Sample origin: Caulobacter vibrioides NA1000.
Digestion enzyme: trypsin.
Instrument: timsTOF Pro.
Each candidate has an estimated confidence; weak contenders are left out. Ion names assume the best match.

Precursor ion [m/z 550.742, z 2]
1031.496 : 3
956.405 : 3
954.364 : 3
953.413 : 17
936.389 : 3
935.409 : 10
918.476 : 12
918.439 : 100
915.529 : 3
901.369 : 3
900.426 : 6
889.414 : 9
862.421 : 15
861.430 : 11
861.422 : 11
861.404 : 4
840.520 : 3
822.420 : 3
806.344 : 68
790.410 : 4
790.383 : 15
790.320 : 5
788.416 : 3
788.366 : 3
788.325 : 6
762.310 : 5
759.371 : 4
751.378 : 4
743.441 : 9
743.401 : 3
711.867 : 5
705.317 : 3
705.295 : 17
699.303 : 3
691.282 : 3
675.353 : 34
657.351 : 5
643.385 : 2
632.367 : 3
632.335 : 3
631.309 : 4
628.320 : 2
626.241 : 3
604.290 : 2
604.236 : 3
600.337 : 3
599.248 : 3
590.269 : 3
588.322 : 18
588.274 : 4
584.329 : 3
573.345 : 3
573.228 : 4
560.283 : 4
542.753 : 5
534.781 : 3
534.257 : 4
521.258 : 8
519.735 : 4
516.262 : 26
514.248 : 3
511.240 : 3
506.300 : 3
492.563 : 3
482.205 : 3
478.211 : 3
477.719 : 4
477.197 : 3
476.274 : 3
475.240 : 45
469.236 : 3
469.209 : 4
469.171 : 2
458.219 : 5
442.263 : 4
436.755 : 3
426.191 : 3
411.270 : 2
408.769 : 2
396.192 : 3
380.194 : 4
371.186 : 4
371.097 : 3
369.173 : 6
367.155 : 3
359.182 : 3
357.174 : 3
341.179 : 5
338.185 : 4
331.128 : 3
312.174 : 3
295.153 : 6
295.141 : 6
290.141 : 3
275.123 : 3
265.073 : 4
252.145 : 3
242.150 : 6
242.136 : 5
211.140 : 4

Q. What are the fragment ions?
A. y2 (338.185), y3 (475.240), y4 (590.269), y5 (705.295), y6 (806.344), y7 (953.413), b2 (295.141), b3 (396.192), b5 (626.241), y3-NH3 (458.219), y6-H2O (788.325), y7-H2O (935.409), y7-NH3 (936.389), internal TDDH (469.171)

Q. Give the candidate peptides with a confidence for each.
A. FFTDDHYR (0.99)

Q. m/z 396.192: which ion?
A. m/z 396.192: b3, the first 3 residues (FFT), charge 1+.

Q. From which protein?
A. MmcQ/YjbR family DNA-binding protein (CCNA_03423, A0A0H3CBJ8), residues 82 to 89.

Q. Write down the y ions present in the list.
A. y2, y3, y4, y5, y6 and y7.

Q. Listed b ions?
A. b2, b3 and b5.